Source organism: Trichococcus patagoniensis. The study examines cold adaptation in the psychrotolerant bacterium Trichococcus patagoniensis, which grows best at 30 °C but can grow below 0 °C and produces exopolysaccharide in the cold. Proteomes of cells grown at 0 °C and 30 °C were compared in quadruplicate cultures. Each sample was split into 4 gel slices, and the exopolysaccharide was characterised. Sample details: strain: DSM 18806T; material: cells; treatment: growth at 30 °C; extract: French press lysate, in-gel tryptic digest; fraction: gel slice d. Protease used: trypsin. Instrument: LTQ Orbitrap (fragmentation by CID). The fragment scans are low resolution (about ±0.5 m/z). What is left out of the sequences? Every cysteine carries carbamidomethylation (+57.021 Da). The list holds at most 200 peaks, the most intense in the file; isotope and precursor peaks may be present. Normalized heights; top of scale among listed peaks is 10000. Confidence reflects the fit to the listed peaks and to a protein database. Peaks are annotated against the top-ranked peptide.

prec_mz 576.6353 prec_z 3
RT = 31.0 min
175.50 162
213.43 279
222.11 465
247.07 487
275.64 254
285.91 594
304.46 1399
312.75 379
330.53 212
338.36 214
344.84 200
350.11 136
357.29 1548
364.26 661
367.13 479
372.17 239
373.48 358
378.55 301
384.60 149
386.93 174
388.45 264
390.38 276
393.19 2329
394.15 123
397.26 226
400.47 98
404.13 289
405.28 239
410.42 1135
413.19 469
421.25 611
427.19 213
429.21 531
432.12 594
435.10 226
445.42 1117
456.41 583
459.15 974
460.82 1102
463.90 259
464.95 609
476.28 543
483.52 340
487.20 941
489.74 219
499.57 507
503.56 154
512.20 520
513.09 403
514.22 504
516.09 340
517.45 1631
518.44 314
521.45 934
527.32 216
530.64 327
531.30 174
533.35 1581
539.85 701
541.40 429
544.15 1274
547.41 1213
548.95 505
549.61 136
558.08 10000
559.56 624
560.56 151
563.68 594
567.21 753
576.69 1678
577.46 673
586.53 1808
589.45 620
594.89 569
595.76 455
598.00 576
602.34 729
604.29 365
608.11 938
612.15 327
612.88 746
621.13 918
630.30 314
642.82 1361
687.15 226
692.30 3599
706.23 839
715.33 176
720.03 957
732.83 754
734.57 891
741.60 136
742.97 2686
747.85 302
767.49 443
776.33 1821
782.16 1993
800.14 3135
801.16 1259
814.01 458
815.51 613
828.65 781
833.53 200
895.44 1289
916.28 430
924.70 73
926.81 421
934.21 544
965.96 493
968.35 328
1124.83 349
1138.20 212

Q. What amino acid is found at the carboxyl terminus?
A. K = lysine.

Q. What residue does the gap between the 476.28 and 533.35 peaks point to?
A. The spacing of 57.07 matches glycine (G), whose residue mass is 57.02.

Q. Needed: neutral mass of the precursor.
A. Result 1726.884 Da; calc: (m/z − 1.00728) × 3.

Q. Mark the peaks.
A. 476.28 [y4], 533.35 [y5], 604.29 [y6], 767.49 [y7], 895.44 [y8], 586.53 [y10++], 642.82 [y11++], 692.30 [y12++], 742.97 [y13++], 800.14 [y14++], 833.53 [b8], 357.29 [y3-H2O], 459.15 [y4-NH3]

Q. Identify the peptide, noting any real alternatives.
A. AGDTVLFEKYAGTEVK [0.99]

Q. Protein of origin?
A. Co-chaperonin GroES (groES, A0A2T5I8C8), residues 60 to 75.

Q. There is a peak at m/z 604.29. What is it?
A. The ion at m/z 604.29 is y6, corresponding to the last 6 residues (AGTEVK), charge 1+.